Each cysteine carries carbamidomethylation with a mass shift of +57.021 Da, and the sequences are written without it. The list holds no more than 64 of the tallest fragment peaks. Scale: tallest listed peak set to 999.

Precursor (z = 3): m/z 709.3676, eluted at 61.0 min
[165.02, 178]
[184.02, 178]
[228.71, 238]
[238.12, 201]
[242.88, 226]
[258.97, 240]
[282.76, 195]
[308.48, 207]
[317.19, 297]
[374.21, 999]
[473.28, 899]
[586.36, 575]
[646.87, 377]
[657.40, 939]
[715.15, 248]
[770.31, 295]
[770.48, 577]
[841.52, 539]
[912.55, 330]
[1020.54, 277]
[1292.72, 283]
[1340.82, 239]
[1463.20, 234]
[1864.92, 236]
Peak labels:
y3 317.19
y4 374.21
y5 473.28
y6 586.36
y14^2 646.87
y7 657.40
y8 770.48
y9 841.52
y10 912.55
y14 1292.72
Best hit: SSALEVSCPGPEAALALVGAAR [good, 90%]
Modified residues: only the fixed ones | Calculated monoisotopic mass: 2125.0838 Da | Error: -1.3 ppm | Intensity explained: 65% | Cleavages seen: 9 of 21 | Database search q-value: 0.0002 | Source protein: Probable cell division protein WhiA (whiA, A0QWV9) | Residues the ladder does not order: S1-C8, P9-E12, A20-R22

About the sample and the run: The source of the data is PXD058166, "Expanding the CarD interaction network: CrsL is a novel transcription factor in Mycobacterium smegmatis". Taxonomy: Mycolicibacterium smegmatis. Experimental condition: material: cells; genotype: CarD-FLAG; treatment: anhydrotetracycline induction; dose: 1 ng/mL anhydrotetracycline; time: stationary phase (24 h); medium: Middlebrook 7H9 with 0.2% glycerol and 0.05% Tween 80; extract: anti-FLAG immunoprecipitation eluate. The peptides come from proteins digested with trypsin. How were the spectra acquired? On Orbitrap Fusion Lumos, using HCD.